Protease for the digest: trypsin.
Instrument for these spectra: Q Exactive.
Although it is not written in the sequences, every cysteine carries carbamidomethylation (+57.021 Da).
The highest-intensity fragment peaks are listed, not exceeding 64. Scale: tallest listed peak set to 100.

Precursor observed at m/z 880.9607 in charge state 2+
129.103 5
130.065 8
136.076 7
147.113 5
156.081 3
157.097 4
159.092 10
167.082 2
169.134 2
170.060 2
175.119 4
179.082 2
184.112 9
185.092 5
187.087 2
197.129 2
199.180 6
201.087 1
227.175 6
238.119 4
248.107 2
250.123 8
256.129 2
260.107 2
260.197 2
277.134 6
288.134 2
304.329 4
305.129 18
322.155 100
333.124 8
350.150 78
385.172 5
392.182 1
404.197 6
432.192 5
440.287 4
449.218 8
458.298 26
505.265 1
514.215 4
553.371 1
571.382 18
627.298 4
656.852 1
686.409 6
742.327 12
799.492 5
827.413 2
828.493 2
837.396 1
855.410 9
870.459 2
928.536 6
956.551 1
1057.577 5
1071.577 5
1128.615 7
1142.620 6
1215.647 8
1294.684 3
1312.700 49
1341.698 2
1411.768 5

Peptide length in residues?
The peptide is 15 residues long.

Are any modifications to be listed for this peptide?
No, nothing to report.

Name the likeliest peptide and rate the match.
{"WYVPSAEELDLPTLK": 0.99}

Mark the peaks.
{"y1-18": 129.103, "immonium Y": 136.076, "y1": 147.113, "PS-28 internal": 157.097, "immonium W": 159.092, "PS-18 internal": 167.082, "VP-28 internal": 169.134, "PS internal": 185.092, "VP internal": 197.129, "AE internal": 201.087, "PSA-18 internal": 238.119, "PSA internal": 256.129, "y2": 260.197, "a2": 322.155, "b2": 350.150, "PSAE internal": 385.172, "y4-18": 440.287, "b3": 449.218, "y4": 458.298, "PSAEE internal": 514.215, "y5-18": 553.371, "y5": 571.382, "PSAEEL internal": 627.298, "y12(2+)": 656.852, "y6": 686.409, "y7": 799.492, "y8": 928.536, "y9": 1057.577, "y10": 1128.615, "y11": 1215.647, "y12-18": 1294.684, "y12": 1312.700, "y13": 1411.768}

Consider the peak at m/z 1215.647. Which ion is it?
mz=1215.647; ion=y11; description=the last 11 residues (SAEELDLPTLK), charge 1+

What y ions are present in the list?
y1, y2, y4, y5, y6, y7, y8, y9, y10, y11, y12 and y13.